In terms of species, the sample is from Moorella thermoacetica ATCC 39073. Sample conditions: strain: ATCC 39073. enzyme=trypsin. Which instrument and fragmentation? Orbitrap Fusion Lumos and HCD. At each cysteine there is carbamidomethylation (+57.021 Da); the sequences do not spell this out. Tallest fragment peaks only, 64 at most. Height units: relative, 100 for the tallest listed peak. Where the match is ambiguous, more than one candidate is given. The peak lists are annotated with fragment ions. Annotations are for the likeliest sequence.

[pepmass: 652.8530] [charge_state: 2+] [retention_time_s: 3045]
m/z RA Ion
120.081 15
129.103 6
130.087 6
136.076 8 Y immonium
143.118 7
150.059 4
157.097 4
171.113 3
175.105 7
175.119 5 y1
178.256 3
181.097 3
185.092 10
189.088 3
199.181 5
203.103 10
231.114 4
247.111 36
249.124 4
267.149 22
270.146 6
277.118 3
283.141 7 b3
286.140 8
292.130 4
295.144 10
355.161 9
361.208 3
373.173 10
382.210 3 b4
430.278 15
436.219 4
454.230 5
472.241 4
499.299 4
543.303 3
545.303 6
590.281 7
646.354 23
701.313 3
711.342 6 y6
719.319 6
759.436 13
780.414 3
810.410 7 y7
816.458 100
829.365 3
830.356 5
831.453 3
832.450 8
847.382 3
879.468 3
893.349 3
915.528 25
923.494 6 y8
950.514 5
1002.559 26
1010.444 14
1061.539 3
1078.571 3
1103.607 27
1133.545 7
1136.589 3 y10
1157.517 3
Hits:
  PANVLVYATSNR 80%
  another sequence or form 20%
Precursor neutral mass: 1303.691 Da